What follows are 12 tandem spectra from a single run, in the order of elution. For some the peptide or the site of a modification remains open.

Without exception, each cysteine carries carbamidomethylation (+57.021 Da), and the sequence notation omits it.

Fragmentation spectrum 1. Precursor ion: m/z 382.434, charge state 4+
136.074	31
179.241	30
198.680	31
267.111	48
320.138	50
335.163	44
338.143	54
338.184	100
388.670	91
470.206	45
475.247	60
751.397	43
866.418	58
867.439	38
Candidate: HEAVSHDYLHYR
How sure: 99%
Theoretical neutral mass: 1525.7062 Da
Annotation: 136.074: Imm-Y, 267.111: b2, 320.138: b3-H2O, 335.163: y7^3, 338.143: b3, 338.184: y2, 388.670: b7^2, 470.206: b8^2, 475.247: y3, 751.397: y5, 866.418: y6

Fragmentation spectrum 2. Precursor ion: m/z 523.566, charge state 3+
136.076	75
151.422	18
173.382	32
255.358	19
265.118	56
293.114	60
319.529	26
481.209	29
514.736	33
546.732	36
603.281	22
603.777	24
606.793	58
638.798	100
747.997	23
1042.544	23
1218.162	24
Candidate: YEAIMETNHGTM[Oxidation]R
How sure: 70%
Also possible: YEAIM[Oxidation]ETNHGTMR, probability 15%
Annotation (top candidate): 136.076: Imm-Y, 265.118: a2, 293.114: b2, 481.209: y8^2, 514.736: y9-CH4SO^2, 546.732: y9^2, 603.281: y10^2, 606.793: y11-CH4SO^2, 638.798: y11^2

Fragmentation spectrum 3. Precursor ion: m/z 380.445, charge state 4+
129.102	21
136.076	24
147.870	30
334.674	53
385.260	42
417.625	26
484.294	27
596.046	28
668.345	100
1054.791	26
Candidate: no confident match

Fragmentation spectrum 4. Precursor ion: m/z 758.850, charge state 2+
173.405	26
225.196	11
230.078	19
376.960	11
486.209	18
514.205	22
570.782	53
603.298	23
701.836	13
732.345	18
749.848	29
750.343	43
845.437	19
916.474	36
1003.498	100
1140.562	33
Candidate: DNFHSAIEQYHR
How sure: 99%
Theoretical neutral mass: 1515.6855 Da
Annotation: 230.078: b2, 486.209: a4, 514.205: b4, 570.782: y9^2, 603.298: y4, 732.345: y5, 749.848: precursor-H2O^2, 750.343: precursor-NH3^2, 845.437: y6, 916.474: y7, 1003.498: y8, 1140.562: y9

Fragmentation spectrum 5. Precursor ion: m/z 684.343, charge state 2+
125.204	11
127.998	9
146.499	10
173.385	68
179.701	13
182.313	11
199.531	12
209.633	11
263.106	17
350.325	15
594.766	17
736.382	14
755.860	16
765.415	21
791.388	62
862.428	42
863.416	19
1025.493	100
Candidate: AGTIYAGTSEIQ[Deamidated]R
How sure: 80%
Annotation: 791.388: y7, 862.428: y8, 1025.493: y9

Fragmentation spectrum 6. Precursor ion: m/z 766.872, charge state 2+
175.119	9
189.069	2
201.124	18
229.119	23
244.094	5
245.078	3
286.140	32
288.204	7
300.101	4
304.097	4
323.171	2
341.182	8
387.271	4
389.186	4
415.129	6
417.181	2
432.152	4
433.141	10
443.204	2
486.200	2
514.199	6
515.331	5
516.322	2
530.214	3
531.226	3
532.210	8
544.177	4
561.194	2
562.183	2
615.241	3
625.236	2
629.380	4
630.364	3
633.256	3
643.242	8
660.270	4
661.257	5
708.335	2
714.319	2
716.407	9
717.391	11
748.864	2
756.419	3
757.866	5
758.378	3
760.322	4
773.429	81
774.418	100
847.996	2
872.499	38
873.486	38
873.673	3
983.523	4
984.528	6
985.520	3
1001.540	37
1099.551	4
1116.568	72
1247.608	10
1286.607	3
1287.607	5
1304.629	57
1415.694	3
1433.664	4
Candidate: VEGMDQ[Deamidated]VGSNQVIR
How sure: 95%
Theoretical neutral mass: 1531.7301 Da
Annotation: 175.119: y1, 189.069: int GM, 201.124: a2, 229.119: b2, 245.078: int DQ[Deamidated], 286.140: b3, 288.204: y2, 304.097: int GMD, 387.271: y3, 389.186: a4, 417.181: b4, 433.141: int EGMD, 514.199: b5-H2O, 515.331: y4, 532.210: b5, 629.380: y5, 633.256: a6, 643.242: b6-H2O, 661.257: b6, 708.335: y13-H2O^2, 716.407: y6, 757.866: precursor-H2O^2, 760.322: b7, 773.429: y7, 872.499: y8, 983.523: y9-H2O, 1001.540: y9, 1116.568: y10, 1247.608: y11, 1287.607: y12-NH3, 1304.629: y12, 1433.664: y13

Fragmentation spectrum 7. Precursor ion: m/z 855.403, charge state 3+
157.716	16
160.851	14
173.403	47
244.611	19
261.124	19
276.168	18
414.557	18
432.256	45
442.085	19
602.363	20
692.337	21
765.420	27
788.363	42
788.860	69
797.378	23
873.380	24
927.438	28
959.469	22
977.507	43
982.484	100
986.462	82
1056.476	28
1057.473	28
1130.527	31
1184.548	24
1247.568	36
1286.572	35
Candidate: FHSVSGEELPYWM[Oxidation]GCYGIGVTR picked at isotope +3
How sure: 80%
Also possible: FHSVSGEELPYW[Oxidation]MGCYGIGVTR picked at isotope +3, probability 10%
Annotation (top candidate): 261.124: int PY, 276.168: y2, 432.256: y4, 602.363: y6, 765.420: y7, 788.363: y13^2, 788.860: y13^2 isotope, 873.380: b8, 982.484: y9, 986.462: b9, 1130.527: y20-NH3^2

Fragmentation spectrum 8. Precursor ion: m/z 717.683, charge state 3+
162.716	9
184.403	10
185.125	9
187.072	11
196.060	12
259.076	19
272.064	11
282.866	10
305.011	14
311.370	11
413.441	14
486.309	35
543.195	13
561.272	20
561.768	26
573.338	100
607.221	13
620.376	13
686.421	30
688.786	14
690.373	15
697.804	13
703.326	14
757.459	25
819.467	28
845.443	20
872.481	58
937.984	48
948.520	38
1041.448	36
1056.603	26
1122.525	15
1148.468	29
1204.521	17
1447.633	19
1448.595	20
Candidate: EM[Oxidation]GQYFHWALN[Deamidated]ALSTLPR
How sure: 99%
Theoretical neutral mass: 2150.0255 Da
Annotation: 187.072: int N[Deamidated]A, 259.076: b2-H2O, 486.309: y4, 573.338: y5, 607.221: b5-H2O, 686.421: y6, 688.786: b11-H2O^2, 690.373: y12^2, 697.804: b11^2, 757.459: y7, 845.443: y14^2, 872.481: y8, 937.984: y16^2, 1056.603: y10, 1148.468: b9-H2O, 1447.633: b12-H2O, 1448.595: b12-NH3

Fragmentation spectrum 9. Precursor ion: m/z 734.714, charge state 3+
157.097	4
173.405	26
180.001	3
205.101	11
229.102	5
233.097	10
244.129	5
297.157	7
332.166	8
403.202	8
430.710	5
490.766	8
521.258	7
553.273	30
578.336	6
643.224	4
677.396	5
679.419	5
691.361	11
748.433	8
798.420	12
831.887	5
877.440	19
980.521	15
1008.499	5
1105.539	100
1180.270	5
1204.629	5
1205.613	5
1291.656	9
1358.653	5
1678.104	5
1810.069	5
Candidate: TMVAPALNLSVPMWGLSGTEK
How sure: 99%
Theoretical neutral mass: 2201.1224 Da
Annotation: 205.101: a2, 229.102: int PM, 233.097: b2, 332.166: b3, 403.202: b4, 430.710: y8-NH3^2, 521.258: y5, 553.273: y10^2, 691.361: y7, 798.420: b8, 877.440: y8, 980.521: b10-H2O, 1105.539: y10

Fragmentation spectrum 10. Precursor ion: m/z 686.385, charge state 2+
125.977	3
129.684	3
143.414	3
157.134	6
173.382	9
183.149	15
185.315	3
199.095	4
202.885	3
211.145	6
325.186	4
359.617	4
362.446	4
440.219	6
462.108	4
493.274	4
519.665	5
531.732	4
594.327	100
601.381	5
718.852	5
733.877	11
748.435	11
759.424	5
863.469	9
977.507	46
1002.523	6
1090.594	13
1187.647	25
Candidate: ALPINDFLELAR
How sure: 90%
Theoretical neutral mass: 1370.7558 Da
Annotation: 157.134: a2, 183.149: int LP-CO, 211.145: int LP, 325.186: int PIN, 440.219: int PIND, 594.327: y10^2, 748.435: y6, 863.469: y7, 977.507: y8, 1090.594: y9, 1187.647: y10

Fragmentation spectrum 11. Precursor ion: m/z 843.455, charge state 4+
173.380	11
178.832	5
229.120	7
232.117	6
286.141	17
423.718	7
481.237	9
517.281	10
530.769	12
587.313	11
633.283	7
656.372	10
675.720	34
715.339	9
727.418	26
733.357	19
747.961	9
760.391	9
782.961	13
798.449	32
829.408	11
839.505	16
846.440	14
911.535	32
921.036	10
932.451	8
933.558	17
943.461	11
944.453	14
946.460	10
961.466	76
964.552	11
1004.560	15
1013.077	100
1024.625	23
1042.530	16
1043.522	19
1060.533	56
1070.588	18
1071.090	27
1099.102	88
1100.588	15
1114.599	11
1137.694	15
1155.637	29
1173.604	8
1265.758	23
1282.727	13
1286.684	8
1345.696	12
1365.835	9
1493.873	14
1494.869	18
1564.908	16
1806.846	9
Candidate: QFLQTDIDVLGDPSYLAEVQLLIAATSALHK picked at isotope +1
How sure: 99%
Theoretical neutral mass: 3368.7868 Da
Annotation: 229.120: int DI, 286.141: int LGD, 517.281: b4, 656.372: y6, 675.720: y19^3, 715.339: b6-H2O, 727.418: y7, 733.357: b6, 782.961: y15^2, 798.449: y8, 829.408: b7-NH3, 839.505: y16^2, 846.440: b7, 911.535: y9, 921.036: y17^2, 943.461: b8-H2O, 944.453: b8-NH3, 961.466: b8, 964.552: y18^2, 1004.560: y19-NH3^2, 1013.077: y19^2, 1024.625: y10, 1042.530: b9-H2O, 1043.522: b9-NH3, 1060.533: b9, 1070.588: y20^2, 1071.090: y20^2 isotope, 1099.102: y21^2, 1137.694: y11, 1155.637: y22^2, 1173.604: b10, 1265.758: y12, 1493.873: y14, 1494.869: y14 isotope, 1564.908: y15

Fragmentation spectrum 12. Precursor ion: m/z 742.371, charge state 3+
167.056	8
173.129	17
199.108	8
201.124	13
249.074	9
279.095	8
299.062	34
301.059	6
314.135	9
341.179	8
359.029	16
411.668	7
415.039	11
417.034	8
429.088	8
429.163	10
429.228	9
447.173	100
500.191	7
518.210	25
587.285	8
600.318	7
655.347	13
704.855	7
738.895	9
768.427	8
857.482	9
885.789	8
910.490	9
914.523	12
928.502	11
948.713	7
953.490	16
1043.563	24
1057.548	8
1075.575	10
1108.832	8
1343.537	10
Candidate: SLSAAATAIAAFVGFTEVAPTDD
How sure: 90%
Theoretical neutral mass: 2224.0899 Da
Annotation: 173.129: a2, 199.108: int PT, 201.124: b2, 249.074: y2, 314.135: int PTD, 341.179: b4-H2O, 429.163: y4-H2O, 447.173: y4, 500.191: y5-H2O, 518.210: y5, 655.347: b8-H2O, 768.427: b9-H2O, 857.482: b10, 910.490: b11-H2O, 928.502: b11, 1057.548: b12-H2O, 1075.575: b12

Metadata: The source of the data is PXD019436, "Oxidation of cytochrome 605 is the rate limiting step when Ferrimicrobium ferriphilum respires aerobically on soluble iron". Source species: Ferrimicrobium acidiphilum DSM 19497. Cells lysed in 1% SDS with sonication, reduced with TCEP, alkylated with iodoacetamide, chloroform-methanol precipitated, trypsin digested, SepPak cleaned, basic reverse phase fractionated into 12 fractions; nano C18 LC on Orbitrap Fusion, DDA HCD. Sample conditions: strain: DSM 19497; material: cells. Cleaved with trypsin. Peptides were fragmented with HCD and the spectra were recorded on Orbitrap Fusion.